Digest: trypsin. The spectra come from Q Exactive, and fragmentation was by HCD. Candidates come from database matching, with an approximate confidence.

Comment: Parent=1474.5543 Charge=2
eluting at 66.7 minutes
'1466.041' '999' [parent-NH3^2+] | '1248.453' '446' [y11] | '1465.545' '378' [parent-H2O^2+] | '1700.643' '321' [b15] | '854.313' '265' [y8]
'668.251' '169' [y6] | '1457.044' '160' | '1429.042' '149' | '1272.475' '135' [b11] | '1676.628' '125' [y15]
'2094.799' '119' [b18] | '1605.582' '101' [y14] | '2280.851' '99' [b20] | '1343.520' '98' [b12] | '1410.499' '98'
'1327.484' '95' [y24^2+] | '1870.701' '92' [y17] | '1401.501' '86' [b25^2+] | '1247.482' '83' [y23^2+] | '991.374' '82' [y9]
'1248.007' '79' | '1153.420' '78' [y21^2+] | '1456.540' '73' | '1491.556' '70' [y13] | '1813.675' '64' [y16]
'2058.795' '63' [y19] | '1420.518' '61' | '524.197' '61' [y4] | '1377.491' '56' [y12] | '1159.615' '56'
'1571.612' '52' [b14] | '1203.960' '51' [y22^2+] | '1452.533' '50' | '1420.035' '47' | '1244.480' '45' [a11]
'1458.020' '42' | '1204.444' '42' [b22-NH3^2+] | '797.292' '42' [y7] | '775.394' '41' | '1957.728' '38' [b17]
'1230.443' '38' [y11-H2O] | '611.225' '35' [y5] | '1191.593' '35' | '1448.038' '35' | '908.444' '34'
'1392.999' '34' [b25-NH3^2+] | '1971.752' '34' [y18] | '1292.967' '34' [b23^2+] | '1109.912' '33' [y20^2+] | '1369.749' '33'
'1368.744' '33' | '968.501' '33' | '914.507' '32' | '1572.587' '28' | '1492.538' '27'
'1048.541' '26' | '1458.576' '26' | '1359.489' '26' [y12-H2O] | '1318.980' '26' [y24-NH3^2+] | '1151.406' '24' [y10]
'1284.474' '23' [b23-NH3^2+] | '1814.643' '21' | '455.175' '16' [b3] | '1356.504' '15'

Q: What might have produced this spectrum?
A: FFC(cam)STSC(cam)STGHANNEPC(cam)HGEGSC(cam)GC(cam)K, 0.99

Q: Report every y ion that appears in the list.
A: y4, y5, y6, y7, y8, y9, y10, y11, y12, y13, y14, y15, y16, y17, y18, y19, y20, y21, y22, y23 and y24.

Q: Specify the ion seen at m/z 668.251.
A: m/z 668.251 = y6; the last 6 residues (GSCGCK), charge 1+.